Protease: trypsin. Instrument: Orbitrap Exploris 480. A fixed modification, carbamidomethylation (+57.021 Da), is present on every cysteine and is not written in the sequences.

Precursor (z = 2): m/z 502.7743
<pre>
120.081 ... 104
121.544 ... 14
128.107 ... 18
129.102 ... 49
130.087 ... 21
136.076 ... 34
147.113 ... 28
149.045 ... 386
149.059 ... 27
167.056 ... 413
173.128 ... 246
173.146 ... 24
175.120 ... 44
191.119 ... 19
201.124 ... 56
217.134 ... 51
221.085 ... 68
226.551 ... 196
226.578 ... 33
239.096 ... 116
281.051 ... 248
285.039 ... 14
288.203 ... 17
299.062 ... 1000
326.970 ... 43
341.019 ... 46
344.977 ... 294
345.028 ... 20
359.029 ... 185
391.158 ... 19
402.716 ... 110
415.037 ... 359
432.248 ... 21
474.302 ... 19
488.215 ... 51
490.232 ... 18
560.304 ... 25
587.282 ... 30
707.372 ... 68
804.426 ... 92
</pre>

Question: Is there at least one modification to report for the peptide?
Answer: Modifications to report: none.

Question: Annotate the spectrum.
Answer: 120.081 immonium F, 129.102 y1-H2O, 130.087 y1-NH3, 147.113 y1, 173.128 a2, 201.124 b2, 402.716 y7++, 432.248 y4, 560.304 y5, 707.372 y6, 804.426 y7

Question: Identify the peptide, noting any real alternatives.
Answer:
1. TVPFQDVAK: secure

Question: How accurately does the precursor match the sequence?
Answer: Against the calculated m/z of 502.7742, the error is +0.2 ppm.

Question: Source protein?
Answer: HSP90-domain-containing protein (DAEQUDRAFT_735905, A0A165STG1, Daedalea quercina), residues 574 to 582 (not unique: other genes encoding it, 1).